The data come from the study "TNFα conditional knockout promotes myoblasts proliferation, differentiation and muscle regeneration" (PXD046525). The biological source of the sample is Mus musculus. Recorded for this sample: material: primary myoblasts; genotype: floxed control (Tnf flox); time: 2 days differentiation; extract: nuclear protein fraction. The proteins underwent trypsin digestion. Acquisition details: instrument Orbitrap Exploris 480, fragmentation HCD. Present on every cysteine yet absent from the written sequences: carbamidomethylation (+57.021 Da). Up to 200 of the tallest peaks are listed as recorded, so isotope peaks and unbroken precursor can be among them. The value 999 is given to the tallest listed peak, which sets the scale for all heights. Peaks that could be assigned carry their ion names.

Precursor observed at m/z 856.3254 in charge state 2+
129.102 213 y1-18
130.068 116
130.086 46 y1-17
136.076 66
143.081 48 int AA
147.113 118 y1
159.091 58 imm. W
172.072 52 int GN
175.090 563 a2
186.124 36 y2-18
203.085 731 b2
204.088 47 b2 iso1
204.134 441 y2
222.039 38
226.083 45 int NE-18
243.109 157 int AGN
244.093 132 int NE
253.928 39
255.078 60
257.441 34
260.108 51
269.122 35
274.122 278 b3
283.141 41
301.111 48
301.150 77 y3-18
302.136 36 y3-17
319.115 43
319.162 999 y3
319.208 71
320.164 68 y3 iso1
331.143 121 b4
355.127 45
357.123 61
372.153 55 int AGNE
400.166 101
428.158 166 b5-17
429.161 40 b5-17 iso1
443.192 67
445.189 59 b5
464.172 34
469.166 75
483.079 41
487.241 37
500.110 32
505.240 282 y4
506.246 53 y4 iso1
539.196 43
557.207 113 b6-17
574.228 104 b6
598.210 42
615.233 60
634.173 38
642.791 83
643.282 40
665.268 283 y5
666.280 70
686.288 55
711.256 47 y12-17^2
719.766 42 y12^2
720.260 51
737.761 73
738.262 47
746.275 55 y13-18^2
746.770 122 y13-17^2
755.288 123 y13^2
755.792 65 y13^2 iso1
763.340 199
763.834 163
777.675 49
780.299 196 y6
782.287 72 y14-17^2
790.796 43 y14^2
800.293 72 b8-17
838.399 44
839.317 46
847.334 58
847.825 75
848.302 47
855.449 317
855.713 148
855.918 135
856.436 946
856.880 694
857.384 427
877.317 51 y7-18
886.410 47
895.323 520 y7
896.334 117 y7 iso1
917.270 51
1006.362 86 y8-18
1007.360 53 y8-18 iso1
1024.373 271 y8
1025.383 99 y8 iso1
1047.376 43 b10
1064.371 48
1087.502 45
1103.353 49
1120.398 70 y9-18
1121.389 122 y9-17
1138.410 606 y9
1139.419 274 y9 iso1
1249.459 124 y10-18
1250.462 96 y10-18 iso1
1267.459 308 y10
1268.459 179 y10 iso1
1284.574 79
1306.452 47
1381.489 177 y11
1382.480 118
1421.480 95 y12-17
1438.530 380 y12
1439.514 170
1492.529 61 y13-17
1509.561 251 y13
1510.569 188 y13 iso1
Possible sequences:
* MAAGNENEDDCWN(deam)GK [0.99]
PTMs: deamidation on N13
Elemental formula: C67H98N20O29S2
Calculated mass: 1710.6250 Da
Explained intensity: 65%
Cleavages seen: 14 of 14
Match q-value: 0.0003
From protein: Glypican-4 (Gpc4, P51655)
Location: 413-427
Protein's organism: Mus musculus
Measured neutral mass: 1710.636 Da
Order not shown by the fragments: none